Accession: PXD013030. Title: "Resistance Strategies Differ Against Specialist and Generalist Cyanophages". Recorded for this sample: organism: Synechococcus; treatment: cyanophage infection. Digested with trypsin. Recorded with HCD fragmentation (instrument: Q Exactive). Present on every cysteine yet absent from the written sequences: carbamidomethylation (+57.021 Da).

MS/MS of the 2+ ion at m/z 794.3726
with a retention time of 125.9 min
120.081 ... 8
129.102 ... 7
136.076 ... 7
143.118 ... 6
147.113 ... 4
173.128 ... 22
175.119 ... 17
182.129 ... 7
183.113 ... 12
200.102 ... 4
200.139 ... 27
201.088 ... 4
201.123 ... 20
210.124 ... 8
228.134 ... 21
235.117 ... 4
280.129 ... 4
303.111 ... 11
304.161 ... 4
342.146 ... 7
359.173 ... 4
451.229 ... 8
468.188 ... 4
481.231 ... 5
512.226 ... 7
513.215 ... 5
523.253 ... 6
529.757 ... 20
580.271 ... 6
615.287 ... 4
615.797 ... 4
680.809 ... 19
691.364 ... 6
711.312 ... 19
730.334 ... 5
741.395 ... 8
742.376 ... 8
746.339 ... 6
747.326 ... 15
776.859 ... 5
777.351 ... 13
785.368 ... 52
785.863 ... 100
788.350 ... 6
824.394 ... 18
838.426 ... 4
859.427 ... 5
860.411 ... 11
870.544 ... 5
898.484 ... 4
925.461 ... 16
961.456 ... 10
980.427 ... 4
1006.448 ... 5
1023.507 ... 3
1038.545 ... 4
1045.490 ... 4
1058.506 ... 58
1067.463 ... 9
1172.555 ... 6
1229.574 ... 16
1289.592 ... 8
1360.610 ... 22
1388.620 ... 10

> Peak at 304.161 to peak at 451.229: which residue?
A gap of 147.068 fits phenylalanine (F), residue mass 147.068.

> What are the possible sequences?
QVMGNPHLMEFER (99%)

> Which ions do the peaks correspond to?
120.081 is F immonium, 175.119 is y1, 200.139 is a2, 210.124 is b2-18, 228.134 is b2, 235.117 is internal-PH, 303.111 is internal-MGN, 304.161 is y2, 342.146 is b3-17, 359.173 is b3, 451.229 is y3, 481.231 is y7^2, 512.226 is b5-18, 513.215 is b5-17, 529.757 is y8^2, 580.271 is y4, 615.287 is y10^2, 680.809 is y11^2, 711.312 is y5, 746.339 is b7-18, 747.326 is b7-17, 785.368 is prec-18^2, 785.863 is prec-17^2, 824.394 is y6, 859.427 is b8-18, 860.411 is b8-17, 961.456 is y7, 1058.506 is y8, 1172.555 is y9, 1229.574 is y10, 1360.610 is y11

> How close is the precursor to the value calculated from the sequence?
A theoretical m/z of 794.3740 puts the error at -1.7 ppm.

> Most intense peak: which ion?
m/z 785.863 = prec-17^2; the whole peptide after loss of ammonia.